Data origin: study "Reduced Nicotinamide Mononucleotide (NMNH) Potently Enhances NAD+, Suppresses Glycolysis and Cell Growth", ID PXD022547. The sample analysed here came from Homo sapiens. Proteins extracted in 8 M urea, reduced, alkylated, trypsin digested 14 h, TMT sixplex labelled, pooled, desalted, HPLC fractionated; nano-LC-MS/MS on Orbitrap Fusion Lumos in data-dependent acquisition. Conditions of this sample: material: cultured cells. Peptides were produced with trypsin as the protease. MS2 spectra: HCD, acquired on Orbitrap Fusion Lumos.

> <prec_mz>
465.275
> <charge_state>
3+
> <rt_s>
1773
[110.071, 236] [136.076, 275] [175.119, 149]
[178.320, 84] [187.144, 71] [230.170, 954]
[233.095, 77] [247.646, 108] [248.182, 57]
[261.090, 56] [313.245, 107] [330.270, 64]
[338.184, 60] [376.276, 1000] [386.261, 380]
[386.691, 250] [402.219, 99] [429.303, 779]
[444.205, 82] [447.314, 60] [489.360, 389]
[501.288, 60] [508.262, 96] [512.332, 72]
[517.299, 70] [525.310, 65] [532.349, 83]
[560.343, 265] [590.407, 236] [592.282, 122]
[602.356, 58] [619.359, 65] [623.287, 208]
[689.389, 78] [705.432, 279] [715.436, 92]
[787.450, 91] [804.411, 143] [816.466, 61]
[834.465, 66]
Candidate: AK(+229.16)MEDTLK(+229.16)
Estimated probability: 99%
Mods: a TMT 6/10/11-plex tag on K2 and a TMT 6/10/11-plex tag on K8; Calculated monoisotopic mass: 1392.8052 Da; Matched intensity: 58%; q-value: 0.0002; Measured neutral mass: 1392.803 Da
Assignments:
* 376.28 = y1
* 230.17 = cleaved tag
* 429.30 = b2
* 489.36 = y2
* 705.43 = y4
* 560.34 = b3
* 590.41 = y3
* 804.41 = b5
* 532.35 = a3
* 689.39 = b4
* 233.10 = ME-CO internal
* 816.47 = y5-H2O
* 261.09 = ME internal